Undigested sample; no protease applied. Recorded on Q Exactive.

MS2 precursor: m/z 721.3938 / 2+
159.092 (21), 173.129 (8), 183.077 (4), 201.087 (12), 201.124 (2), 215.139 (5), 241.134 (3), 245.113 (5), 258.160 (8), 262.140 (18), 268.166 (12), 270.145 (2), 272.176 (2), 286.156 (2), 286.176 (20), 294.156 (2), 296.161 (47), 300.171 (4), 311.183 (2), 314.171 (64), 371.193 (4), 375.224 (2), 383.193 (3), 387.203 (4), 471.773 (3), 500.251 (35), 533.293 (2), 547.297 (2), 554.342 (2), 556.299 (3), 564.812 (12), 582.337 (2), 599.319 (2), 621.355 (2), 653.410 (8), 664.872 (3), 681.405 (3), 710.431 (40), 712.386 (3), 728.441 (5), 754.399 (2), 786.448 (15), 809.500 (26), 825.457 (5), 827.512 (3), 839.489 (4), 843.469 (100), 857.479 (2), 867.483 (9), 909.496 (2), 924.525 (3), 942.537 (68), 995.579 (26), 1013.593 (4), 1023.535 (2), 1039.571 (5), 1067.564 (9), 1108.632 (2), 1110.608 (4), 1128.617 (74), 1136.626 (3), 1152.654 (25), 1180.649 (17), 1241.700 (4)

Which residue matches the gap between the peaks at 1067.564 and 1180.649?
The residue mass of leucine or isoleucine (L/I) is 113.084, which matches the gap of 113.085.

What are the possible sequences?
{"[Acetyl]-ASIWVGPRGTIKD": 0.99}

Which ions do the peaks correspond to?
159.09 = Imm-W; 173.13 = int(SI-CO); 183.08 = b2-H2O; 201.09 = b2; 201.12 = int(SI); 215.14 = int(TI); 245.11 = y2-NH3; 258.16 = int(WV-CO); 262.14 = y2; 272.18 = int(IW-CO); 286.16 = int(WV); 286.18 = a3; 296.16 = b3-H2O; 300.17 = int(IW); 311.18 = int(GPR); 314.17 = b3; 375.22 = y3; 387.20 = int(SIW); 471.77 = y9++; 500.25 = b4; 533.29 = y5; 556.30 = y10-NH3++; 564.81 = y10++; 599.32 = b5; 621.36 = y11++; 653.41 = int(PRGTIK); 664.87 = y12++; 712.39 = precursor-H2O++; 786.45 = y7; 825.46 = y8-H2O; 843.47 = y8; 909.50 = b8; 924.53 = y9-H2O; 942.54 = y9; 1039.57 = a10; 1067.56 = b10; 1110.61 = y10-H2O; 1128.62 = y10; 1152.65 = a11; 1180.65 = b11; 1241.70 = y11

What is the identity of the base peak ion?
Ion: y8. m/z: 843.469. Corresponds to the last 8 residues (GPRGTIKD), charge 1+.

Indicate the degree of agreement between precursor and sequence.
Calc. m/z 721.3935, error +0.4 ppm.

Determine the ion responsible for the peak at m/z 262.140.
m/z 262.140 is due to y2, that is, the last 2 residues (KD), charge 1+.